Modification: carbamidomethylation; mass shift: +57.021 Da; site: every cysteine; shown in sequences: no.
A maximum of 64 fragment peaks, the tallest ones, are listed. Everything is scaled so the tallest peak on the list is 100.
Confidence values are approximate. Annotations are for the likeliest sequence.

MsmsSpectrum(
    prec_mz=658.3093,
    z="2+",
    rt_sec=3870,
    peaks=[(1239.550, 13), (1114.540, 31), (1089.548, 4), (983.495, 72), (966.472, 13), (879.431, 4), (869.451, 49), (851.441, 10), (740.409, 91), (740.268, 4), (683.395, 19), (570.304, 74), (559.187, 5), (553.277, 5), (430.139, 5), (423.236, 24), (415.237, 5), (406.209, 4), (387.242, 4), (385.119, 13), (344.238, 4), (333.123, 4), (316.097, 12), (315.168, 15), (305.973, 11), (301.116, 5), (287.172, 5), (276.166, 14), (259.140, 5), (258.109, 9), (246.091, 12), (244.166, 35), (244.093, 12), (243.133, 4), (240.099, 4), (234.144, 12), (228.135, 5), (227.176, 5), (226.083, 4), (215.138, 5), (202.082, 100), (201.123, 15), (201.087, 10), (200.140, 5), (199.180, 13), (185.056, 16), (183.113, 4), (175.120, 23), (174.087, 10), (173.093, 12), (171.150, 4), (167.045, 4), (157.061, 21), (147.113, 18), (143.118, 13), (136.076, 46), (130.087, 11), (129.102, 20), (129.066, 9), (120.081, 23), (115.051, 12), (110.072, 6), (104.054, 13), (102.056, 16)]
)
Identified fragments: y(1) at 175.120, y(2) at 276.166, y(3) at 423.236, y(4) at 570.304, y(5) at 683.395, y(6) at 740.409, y(7) at 869.451, y(8) at 983.495, y(9) at 1114.540, b(2) at 202.082, b(3) at 333.123, y(2)-NH3 at 259.140, y(3)-NH3 at 406.209, y(4)-NH3 at 553.277, y(7)-H2O at 851.441, y(8)-NH3 at 966.472, b(2)-NH3 at 185.056, b(3)-NH3 at 316.097, b(4)-NH3 at 430.139, b(5)-NH3 at 559.187, a(2) at 174.087, internal NE-H2O at 226.083, internal NE at 244.093, internal NM at 246.091, internal NEG at 301.116, imm. E at 102.056, imm. M at 104.054, imm. F at 120.081
Candidate: SNMNEGIFFTR
Confidence: very high
Elemental formula: C57H86N16O18S; Theoretical neutral mass: 1314.6027 Da; Share of listed intensity explained: 64%; Bond coverage: 9 of 10; Organism: Clostridioides difficile; Neutral mass: 1314.604 Da; Residues whose order the peaks leave open: S1-N2

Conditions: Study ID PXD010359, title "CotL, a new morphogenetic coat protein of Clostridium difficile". The sample analysed here came from Clostridioides difficile 630. Proteolysis was carried out with trypsin. Fragment spectra were generated by HCD and measured on Q Exactive HF.